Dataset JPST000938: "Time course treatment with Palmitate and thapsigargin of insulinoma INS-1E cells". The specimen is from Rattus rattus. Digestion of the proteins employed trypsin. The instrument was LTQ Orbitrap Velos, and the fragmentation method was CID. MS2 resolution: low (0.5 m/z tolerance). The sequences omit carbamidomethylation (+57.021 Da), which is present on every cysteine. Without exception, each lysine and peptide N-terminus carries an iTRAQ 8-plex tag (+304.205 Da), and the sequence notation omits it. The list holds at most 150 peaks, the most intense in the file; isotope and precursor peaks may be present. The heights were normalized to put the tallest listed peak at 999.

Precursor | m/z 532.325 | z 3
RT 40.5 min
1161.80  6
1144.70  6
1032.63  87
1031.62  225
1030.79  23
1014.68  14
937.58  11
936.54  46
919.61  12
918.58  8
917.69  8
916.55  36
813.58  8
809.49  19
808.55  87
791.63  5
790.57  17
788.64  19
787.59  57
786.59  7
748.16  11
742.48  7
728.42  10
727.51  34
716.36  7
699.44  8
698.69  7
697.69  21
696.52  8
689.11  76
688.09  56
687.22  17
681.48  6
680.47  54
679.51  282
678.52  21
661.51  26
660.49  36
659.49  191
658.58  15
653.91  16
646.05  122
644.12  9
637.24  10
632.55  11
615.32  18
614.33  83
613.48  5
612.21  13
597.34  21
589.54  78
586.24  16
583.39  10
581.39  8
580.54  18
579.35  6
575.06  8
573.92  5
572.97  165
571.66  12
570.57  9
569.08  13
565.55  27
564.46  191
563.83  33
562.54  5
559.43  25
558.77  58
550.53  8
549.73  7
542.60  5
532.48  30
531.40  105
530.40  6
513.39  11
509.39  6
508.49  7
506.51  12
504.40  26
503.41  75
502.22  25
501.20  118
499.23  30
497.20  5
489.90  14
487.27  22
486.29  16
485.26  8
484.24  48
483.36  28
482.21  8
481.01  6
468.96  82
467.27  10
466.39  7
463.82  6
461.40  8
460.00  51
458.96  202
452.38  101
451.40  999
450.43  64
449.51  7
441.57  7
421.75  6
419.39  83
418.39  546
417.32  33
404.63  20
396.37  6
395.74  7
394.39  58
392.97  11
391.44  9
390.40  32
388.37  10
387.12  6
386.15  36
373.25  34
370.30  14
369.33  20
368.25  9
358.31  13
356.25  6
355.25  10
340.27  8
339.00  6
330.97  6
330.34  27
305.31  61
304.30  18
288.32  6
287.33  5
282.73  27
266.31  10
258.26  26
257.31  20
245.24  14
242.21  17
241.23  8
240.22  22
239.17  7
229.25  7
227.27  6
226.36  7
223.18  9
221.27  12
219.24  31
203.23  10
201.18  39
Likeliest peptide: LIQQEDIK
Confidence: very strong
PTMs: only the fixed ones
Formula: C57[13C]14H123N17[15N]2O21
Explained intensity: 62%
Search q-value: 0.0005
From protein: L-2-hydroxyglutarate dehydrogenase, mitochondrial (L2hgdh, D3ZVS2)
Location: 166-173
Annotation:
y1+: 451.40
b1+: 418.39
y3+: 679.51
b6+: 1031.62
b5++: 458.96
b3+: 659.49
y2+: 564.46
b7++: 572.97
y1+ isotope: 452.38
y4+: 808.55
b6+ isotope: 1032.63
b1+ isotope: 419.39
y5++: 468.96
y7++: 589.54
a2+: 503.41
b4++: 394.39
b4+: 787.59
y3+ isotope: 680.47
y5+: 936.54
b5+: 916.55
b3+ isotope: 660.49
a1+: 390.40
y2+ isotope: 565.55
y2++: 282.73
b4+ isotope: 788.64
y4+ isotope: 809.49
y5+ isotope: 937.58
b5+ isotope: 917.69